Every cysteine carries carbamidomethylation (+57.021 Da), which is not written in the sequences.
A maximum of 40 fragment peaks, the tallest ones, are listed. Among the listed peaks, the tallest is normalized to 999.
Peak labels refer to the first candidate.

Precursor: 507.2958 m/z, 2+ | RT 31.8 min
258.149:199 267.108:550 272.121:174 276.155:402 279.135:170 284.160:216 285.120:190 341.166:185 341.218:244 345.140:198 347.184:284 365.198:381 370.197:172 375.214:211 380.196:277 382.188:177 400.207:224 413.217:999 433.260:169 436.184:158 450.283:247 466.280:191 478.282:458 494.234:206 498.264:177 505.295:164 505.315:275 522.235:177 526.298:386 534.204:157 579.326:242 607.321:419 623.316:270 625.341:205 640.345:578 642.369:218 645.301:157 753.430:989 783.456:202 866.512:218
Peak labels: 276.155 (y2), 413.217 (y3), 526.298 (y4), 640.345 (y5), 753.430 (y6), 866.512 (y7), 258.149 (y2-H2O), 623.316 (y5-NH3), 341.218 (int LLN), 365.198 (int NIH), 380.196 (int IHE), 478.282 (int LNIH)
Putative peptide: FLLNIHEK (prob. 99%)
Modified residues: none; Theoretical neutral mass: 1012.5706 Da; Cleavages seen: 6 of 7; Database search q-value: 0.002; Source protein: Predicted protein (LOC123443692, F2DM63); Precursor neutral mass: 1012.577 Da

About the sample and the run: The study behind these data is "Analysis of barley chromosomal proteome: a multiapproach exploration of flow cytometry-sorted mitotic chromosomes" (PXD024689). Species of origin: Hordeum vulgare. Recorded for this sample: strain: Morex. Enzymatic digestion was performed using trypsin. Instrument | maXis.